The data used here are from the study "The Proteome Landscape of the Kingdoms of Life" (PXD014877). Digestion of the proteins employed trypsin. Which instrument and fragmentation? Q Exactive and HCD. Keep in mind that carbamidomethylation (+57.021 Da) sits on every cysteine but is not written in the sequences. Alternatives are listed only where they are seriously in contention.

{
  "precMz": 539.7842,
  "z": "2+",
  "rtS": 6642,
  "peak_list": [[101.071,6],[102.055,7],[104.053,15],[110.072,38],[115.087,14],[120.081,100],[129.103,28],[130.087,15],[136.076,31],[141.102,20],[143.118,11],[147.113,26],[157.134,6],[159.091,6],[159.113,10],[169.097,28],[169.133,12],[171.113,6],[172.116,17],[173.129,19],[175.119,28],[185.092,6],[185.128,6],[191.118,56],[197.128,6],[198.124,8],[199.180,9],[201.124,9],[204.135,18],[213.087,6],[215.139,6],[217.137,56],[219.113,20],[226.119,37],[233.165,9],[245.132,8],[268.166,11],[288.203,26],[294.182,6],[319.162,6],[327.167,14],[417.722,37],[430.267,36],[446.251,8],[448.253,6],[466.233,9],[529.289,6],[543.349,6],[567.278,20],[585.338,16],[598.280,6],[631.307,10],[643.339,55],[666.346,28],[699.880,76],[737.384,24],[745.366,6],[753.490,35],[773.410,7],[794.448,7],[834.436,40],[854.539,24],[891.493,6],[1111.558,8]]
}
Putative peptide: MLPAVTFDGK - near certain, 99%
PTMs: none
Elemental formula: C49H79N11O14S
Monoisotopic mass: 1077.5529 Da
Mass error: +0.9 ppm
Matched intensity: 36%
Assigned peaks: imm(F) at 120.081 | a2 at 217.137 | y8 at 834.436 | y8 2+ at 417.722 | y1-H2O at 129.103 | y6 at 666.346 | y1 at 147.113 | y7 at 737.384 | y5 at 567.278 | y2 at 204.135 | y1-NH3 at 130.087 | imm(M) at 104.053 | int. PAV at 268.166 | int. PAVTFD at 631.307 | y4 at 466.233 | b2 at 245.132 | y3 at 319.162